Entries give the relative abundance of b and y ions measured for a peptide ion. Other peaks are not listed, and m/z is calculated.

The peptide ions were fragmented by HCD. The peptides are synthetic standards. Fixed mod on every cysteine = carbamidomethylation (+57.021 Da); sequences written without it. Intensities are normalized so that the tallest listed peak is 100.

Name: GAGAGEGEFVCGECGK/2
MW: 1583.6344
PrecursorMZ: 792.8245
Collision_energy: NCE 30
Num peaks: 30
129.066 13 b_2
147.113 3 y_1
186.087 47 b_3
204.134 12 y_2
257.124 14 b_4
314.146 7 b_5
364.165 42 y_3
443.188 6 b_6
478.702 1 y_8^2
493.208 9 y_4
500.210 2 b_7
550.229 49 y_5
629.253 5 b_8
636.255 1 y_11^2
664.766 4 y_12^2
700.284 1 y_13^2
710.260 100 y_6
728.795 2 y_14^2
764.314 1 y_15^2
776.321 4 b_9
809.328 53 y_7
875.389 2 b_10
956.396 62 y_8
1035.420 1 b_11
1085.439 16 y_9
1142.460 75 y_10
1271.503 17 y_11
1328.525 39 y_12
1399.562 2 y_13
1456.583 3 y_14

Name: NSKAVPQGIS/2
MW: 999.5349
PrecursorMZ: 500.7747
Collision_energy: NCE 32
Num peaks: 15
106.050 6 y_1
202.082 3 b_2
219.134 6 y_2
276.155 1 y_3
299.171 4 b_6^2
330.177 4 b_3
363.201 6 b_7^2
391.711 10 b_8^2
401.214 20 b_4
404.214 2 y_4
500.283 100 b_5
501.267 38 y_5
597.336 3 b_6
725.394 7 b_7
782.416 47 b_8

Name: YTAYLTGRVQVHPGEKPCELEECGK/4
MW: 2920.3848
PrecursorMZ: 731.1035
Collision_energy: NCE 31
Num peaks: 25
147.113 10 y_1
204.134 12 y_2
247.107 34 y_4^2
265.118 34 b_2
336.155 13 b_3
364.165 21 y_3
493.208 7 y_4
511.562 8 y_13^3
557.248 12 y_14^3
561.234 6 y_9^2
622.250 8 y_5
625.281 6 y_10^2
695.367 13 b_12^2
735.334 7 y_6
737.021 13 y_19^3
766.840 98 y_13^2
770.704 22 y_20^3
808.398 44 y_21^3
835.369 7 y_14^2
853.416 9 b_22^3
862.753 69 y_22^3
886.432 100 y_23^3
920.114 45 y_24^3
1121.460 29 y_9
1252.668 8 b_11

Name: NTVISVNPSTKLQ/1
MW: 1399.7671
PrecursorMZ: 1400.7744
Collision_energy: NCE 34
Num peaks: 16
216.098 38 b_2
260.160 12 y_2
315.166 69 b_3
388.255 31 y_3
428.250 30 b_4
489.303 17 y_4
515.282 10 b_5
576.335 7 y_5
614.351 6 b_6
673.388 100 y_6
728.394 7 b_7
787.431 31 y_7
825.446 5 b_8
886.499 5 y_8
973.531 19 y_9
1254.705 17 b_12

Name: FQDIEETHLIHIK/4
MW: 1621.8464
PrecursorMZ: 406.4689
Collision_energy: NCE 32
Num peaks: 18
147.113 98 y_1
199.132 5 y_3^2
254.166 4 y_6^3
260.197 58 y_2
276.134 78 b_2
287.848 8 y_7^3
312.216 3 y_5^2
380.745 50 y_6^2
391.161 100 b_3
397.256 50 y_3
431.269 33 y_7^2
495.790 15 y_8^2
504.245 6 b_4
510.340 42 y_4
560.311 33 y_9^2
623.424 51 y_5
760.483 16 y_6
861.531 7 y_7

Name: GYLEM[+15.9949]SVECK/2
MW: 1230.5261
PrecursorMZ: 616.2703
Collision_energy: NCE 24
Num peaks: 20
147.113 13 y_1
221.092 57 b_2
307.143 33 y_2
334.176 36 b_3
385.165 4 y_6^2
436.186 32 y_3
449.686 9 y_7^2
463.219 12 b_4
506.228 100 y_8^2
535.254 11 y_4
587.760 8 y_9^2
610.254 8 b_5
622.286 37 y_5
697.286 3 b_6
769.322 53 y_6
796.355 5 b_7
898.365 81 y_7
925.397 3 b_8
1011.449 39 y_8
1085.428 3 b_9

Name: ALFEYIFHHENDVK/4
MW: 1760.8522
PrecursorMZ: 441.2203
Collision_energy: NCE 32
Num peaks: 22
147.113 55 y_1
185.128 34 b_2
246.181 100 y_2
332.197 6 b_3
361.208 4 y_3
371.180 8 y_6^2
439.709 28 y_7^2
461.239 3 b_4
475.251 14 y_4
513.244 36 y_8^2
564.279 4 y_13^3
569.786 20 y_9^2
604.294 21 y_5
644.311 1 b_10^2
651.317 43 y_10^2
715.839 18 y_11^2
741.353 56 y_6
789.373 5 y_12^2
878.411 22 y_7
1025.480 23 y_8
1138.564 4 y_9
1158.573 1 b_9

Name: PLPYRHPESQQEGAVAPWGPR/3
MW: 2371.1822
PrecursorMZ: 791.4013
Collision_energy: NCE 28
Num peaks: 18
211.144 21 b_2
495.761 4 b_8^2
603.307 6 b_10^2
612.325 19 y_5
667.336 7 b_11^2
683.362 18 y_6
731.857 9 b_12^2
760.368 9 b_13^2
764.420 11 b_6
795.887 13 b_14^2
804.892 5 y_15^2
853.468 7 y_8
910.489 27 y_9
1039.532 17 y_10
1081.530 100 y_19^2
1138.072 5 y_20^2
1167.591 4 y_11
1382.681 5 y_13

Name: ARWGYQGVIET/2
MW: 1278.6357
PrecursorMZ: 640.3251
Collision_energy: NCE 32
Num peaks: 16
120.066 13 y_1
228.146 4 b_2
249.108 8 y_2
362.192 3 y_3
381.688 2 b_6^2
410.198 16 b_7^2
414.225 1 b_3
459.733 13 b_8^2
471.246 2 b_4
516.275 2 b_9^2
634.310 7 b_5
762.368 18 b_6
819.390 50 b_7
918.458 100 b_8
1031.542 48 b_9
1160.585 11 b_10

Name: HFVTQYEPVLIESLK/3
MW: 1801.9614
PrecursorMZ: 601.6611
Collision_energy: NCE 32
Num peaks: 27
147.113 4 y_1
243.129 2 b_4^2
260.197 3 y_2
285.135 23 b_2
307.158 2 b_5^2
347.229 11 y_3
351.723 1 y_6^2
384.203 16 b_3
388.690 1 b_6^2
449.784 33 y_8^2
453.211 2 b_7^2
476.271 16 y_4
485.251 11 b_4
501.738 2 b_8^2
551.272 1 b_9^2
589.356 22 y_5
613.309 70 b_5
702.440 47 y_6
776.373 37 b_6
801.508 16 y_7
898.561 100 y_8
905.415 24 b_7
1002.468 1 b_8
1027.603 4 y_9
1101.536 2 b_9
1190.667 3 y_10
1214.620 1 b_10

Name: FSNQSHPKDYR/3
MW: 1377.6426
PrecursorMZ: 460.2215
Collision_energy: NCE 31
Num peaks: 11
175.119 20 y_1
235.108 19 b_2
338.182 100 y_2
339.682 10 y_5^2
451.728 10 y_7^2
515.757 9 y_8^2
572.778 35 y_9^2
616.294 84 y_10^2
678.357 41 y_5
815.416 9 y_6
902.448 9 y_7

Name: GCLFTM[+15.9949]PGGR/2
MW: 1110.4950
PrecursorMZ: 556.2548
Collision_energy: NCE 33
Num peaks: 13
175.119 13 y_1
218.059 100 b_2
232.140 3 y_2
289.162 2 y_3
317.652 4 y_6^2
331.143 30 b_3
386.215 69 y_4
391.187 2 y_7^2
447.729 2 y_8^2
533.250 22 y_5
634.298 61 y_6
781.366 66 y_7
894.450 40 y_8